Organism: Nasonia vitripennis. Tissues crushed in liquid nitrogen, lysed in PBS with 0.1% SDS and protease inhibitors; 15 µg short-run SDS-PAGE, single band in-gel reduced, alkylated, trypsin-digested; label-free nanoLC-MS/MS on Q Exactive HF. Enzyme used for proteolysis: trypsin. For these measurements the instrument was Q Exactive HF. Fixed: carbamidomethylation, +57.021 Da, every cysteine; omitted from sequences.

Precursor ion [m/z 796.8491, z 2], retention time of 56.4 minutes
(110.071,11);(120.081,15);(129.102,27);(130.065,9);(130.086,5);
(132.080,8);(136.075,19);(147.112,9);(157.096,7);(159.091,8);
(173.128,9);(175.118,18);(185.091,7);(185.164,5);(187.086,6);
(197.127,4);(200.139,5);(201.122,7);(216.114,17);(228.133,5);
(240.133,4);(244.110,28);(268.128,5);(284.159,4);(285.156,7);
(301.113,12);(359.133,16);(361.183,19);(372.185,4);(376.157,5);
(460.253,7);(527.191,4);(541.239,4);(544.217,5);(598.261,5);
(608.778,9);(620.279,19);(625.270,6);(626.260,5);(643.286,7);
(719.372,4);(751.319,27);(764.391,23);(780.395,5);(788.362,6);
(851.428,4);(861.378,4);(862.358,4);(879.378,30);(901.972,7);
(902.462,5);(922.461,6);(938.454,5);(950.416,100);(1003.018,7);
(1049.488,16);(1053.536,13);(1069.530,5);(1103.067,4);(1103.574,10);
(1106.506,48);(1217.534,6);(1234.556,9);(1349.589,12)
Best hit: GWDQGVAQMCVGER
Estimated confidence: 99%
Mods: only the fixed ones
Elemental formula: C65H101N21O22S2
Theoretical neutral mass: 1591.6871 Da
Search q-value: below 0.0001
Protein match: peptidylprolyl isomerase (100119136, A0A7M7HDK8)
Position in protein: 59-72
Measured neutral mass: 1591.684 Da
Residues the ladder does not order: G1-W2, G12-E13
Assigned peaks:
(110.071,11) (none);(120.081,15) (none);(129.102,27) (int GV-CO);(130.065,9) (none);(130.086,5) (none);
(132.080,8) (none);(136.075,19) (none);(147.112,9) (none);(157.096,7) (int GV);(159.091,8) (imm W);
(173.128,9) (none);(175.118,18) (y1);(185.091,7) (none);(185.164,5) (none);(187.086,6) (none);
(197.127,4) (none);(200.139,5) (none);(201.122,7) (none);(216.114,17) (a2);(228.133,5) (int GVA);
(240.133,4) (none);(244.110,28) (b2);(268.128,5) (none);(284.159,4) (none);(285.156,7) (int QGV);
(301.113,12) (int DQG);(359.133,16) (b3);(361.183,19) (y3);(372.185,4) (none);(376.157,5) (none);
(460.253,7) (y4);(527.191,4) (b5-NH3);(541.239,4) (none);(544.217,5) (b5);(598.261,5) (none);
(608.778,9) (y11-H2O++);(620.279,19) (y5);(625.270,6) (b6-H2O);(626.260,5) (b6-NH3);(643.286,7) (b6);
(719.372,4) (none);(751.319,27) (y6);(764.391,23) (none);(780.395,5) (none);(788.362,6) (none);
(851.428,4) (none);(861.378,4) (y7-H2O);(862.358,4) (y7-NH3);(879.378,30) (y7);(901.972,7) (none);
(902.462,5) (none);(922.461,6) (none);(938.454,5) (none);(950.416,100) (y8);(1003.018,7) (none);
(1049.488,16) (y9);(1053.536,13) (none);(1069.530,5) (none);(1103.067,4) (none);(1103.574,10) (none);
(1106.506,48) (y10);(1217.534,6) (y11-NH3);(1234.556,9) (y11);(1349.589,12) (y12)